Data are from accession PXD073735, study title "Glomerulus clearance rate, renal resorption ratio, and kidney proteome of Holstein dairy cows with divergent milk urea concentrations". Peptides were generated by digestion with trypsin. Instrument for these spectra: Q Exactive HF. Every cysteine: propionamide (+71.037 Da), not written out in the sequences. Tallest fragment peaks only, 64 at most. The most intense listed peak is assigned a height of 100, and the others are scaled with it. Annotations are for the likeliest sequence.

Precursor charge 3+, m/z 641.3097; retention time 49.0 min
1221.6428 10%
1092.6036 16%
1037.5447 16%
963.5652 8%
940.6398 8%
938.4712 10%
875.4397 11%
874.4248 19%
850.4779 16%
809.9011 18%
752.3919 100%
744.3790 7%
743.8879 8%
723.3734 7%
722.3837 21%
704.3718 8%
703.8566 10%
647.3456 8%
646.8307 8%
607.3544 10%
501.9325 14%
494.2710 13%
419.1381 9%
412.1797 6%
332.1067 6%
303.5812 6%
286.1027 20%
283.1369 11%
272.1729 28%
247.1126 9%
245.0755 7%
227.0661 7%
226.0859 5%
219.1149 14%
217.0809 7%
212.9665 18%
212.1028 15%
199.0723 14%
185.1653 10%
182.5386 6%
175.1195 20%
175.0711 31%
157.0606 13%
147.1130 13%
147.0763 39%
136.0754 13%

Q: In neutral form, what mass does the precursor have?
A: 1920.907 Da, from (m/z − 1.00728) × 3.

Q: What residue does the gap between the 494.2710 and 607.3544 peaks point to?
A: The gap equals 113.0834 and corresponds to leucine or isoleucine (L/I), which has a residue mass of 113.0841.

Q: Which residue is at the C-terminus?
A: Arginine (R).

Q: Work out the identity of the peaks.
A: y1 (175.1195) | y4 (494.2710) | y5 (607.3544) | y6 (722.3837) | y7 (850.4779) | y8 (963.5652) | y9 (1092.6036) | y10 (1221.6428) | y12 2+ (703.8566) | y13 2+ (752.3919) | y14 2+ (809.9011) | y15 2+ (874.4248) | b2 (175.0711) | b4 (419.1381) | y6-H2O (704.3718) | y13-NH3 2+ (743.8879) | b2-H2O (157.0606) | b3-H2O (286.1027) | a2 (147.0763) | internal-SE-H2O (199.0723) | internal-PN (212.1028) | internal-SE (217.0809) | internal-ED-H2O (227.0661) | internal-ED (245.0755) | internal-PNA (283.1369) | internal-SED (332.1067) | internal-PNAE (412.1797) | Imm-Y (136.0754)

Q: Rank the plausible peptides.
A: SSEDPNAEEIKDIYGVR
Confidence in the match: near certain, 99%

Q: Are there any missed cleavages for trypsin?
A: Missed cleavages: 1; C-terminal to K11.

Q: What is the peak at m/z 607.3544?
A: m/z 607.3544 corresponds to y5, i.e. the last 5 residues (IYGVR), charge 1+.

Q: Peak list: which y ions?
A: y1, y4, y5, y6, y7, y8, y9, y10, y12, y13, y14 and y15.

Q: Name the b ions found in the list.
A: b2 and b4.